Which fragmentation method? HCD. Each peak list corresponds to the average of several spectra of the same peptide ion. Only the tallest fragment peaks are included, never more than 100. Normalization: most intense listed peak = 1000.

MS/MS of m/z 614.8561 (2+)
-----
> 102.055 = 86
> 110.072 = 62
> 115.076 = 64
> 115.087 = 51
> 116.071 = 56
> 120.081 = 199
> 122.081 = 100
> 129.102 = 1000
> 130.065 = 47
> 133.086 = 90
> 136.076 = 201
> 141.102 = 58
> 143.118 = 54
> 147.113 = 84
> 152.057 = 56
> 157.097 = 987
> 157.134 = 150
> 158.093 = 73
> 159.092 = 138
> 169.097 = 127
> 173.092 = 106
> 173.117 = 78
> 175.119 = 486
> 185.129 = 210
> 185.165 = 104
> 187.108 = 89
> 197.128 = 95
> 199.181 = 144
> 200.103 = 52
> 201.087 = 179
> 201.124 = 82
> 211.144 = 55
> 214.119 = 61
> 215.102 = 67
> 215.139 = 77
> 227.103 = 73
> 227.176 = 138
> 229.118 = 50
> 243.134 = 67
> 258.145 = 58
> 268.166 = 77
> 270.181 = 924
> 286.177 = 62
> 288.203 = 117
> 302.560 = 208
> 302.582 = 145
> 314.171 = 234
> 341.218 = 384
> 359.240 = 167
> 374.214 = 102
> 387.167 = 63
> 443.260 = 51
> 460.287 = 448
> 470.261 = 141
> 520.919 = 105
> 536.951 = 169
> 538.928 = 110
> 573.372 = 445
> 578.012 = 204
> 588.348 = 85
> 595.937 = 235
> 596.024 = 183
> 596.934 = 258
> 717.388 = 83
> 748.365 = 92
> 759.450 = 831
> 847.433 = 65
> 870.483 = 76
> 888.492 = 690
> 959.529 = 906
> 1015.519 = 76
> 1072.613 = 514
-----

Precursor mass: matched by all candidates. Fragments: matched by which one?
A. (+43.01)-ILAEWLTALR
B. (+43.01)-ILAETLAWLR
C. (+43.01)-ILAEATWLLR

A

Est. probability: 0.99
Fragment annotation: 175.119 y1 | 288.203 y2 | 359.240 y3 | 460.287 y4 | 573.372 y5 | 759.450 y6 | 888.492 y7 | 959.529 y8 | 1072.613 y9 | 157.097 b1 | 270.181 b2 | 341.218 b3 | 470.261 b4 | 158.093 y1-NH3 | 443.260 y4-NH3 | 129.102 a1 | 157.134 int LA-CO | 173.092 int TA | 185.129 int LA | 197.128 int LT-H2O | 201.087 int AE | 215.139 int LT | 268.166 int LTA-H2O | 286.177 int LTA | 314.171 int LAE | 387.167 int AEW | 102.055 E immonium | 159.092 W immonium